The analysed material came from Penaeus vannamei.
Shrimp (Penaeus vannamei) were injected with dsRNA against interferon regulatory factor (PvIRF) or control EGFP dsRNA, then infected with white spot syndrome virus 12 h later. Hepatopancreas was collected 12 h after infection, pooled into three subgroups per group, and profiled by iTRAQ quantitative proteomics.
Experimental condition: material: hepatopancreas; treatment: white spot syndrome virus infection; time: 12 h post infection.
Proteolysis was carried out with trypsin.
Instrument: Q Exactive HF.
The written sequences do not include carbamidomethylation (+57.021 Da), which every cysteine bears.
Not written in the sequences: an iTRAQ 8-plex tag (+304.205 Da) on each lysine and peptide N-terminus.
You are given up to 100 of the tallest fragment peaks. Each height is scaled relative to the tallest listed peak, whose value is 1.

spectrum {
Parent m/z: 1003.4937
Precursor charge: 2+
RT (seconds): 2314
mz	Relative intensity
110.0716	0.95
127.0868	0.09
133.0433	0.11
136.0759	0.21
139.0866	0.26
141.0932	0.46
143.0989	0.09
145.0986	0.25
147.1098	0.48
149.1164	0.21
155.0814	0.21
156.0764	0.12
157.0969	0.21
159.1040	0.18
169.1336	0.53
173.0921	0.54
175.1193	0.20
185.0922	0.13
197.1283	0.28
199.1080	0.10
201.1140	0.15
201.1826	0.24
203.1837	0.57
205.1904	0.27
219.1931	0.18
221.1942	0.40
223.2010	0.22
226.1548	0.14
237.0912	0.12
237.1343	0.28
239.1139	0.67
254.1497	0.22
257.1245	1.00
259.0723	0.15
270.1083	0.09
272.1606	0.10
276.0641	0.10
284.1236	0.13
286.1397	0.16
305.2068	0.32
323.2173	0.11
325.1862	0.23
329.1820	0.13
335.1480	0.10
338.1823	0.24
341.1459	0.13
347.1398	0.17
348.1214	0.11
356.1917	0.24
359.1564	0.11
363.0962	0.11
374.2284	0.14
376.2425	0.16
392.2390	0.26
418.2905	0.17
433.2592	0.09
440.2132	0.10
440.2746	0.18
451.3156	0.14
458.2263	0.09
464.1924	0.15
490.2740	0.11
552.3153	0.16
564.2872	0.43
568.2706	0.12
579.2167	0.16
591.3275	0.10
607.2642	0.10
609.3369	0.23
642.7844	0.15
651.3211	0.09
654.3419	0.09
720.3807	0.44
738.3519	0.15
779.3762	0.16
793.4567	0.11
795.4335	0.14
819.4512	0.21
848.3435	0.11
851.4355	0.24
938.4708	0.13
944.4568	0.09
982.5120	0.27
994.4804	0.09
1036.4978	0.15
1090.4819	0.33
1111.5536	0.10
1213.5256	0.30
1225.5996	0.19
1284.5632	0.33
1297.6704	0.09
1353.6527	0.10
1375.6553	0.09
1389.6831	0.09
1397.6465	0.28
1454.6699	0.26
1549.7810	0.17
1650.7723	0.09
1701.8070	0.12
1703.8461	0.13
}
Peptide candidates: {"SGDSSLSCDALGPVVHT": 0.99}
Modifications: only the fixed ones
Molecular formula: C76[13C]7H136N23[15N]O31S
Share of listed intensity explained: 33%
Bond coverage: 13 of 16
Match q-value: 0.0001
Residues the ladder does not order: C8-D9, P13-V14, H16-T17
Peak identities:
110.0716 immonium H
133.0433 immonium C(cam)
239.1139 y2-H2O
254.1497 int(GPV)
257.1245 y2
338.1823 y3-H2O
356.1917 y3
363.0962 int(SCD)
392.2390 b1
552.3153 y5
564.2872 b3
591.3275 y6-H2O
609.3369 y6
651.3211 b4
738.3519 b5
779.3762 y15^2+
793.4567 y8
851.4355 b6
938.4708 b7
994.4804 p-H2O^2+
1213.5256 b9
1284.5632 b10
1397.6465 b11
1454.6699 b12
1650.7723 b14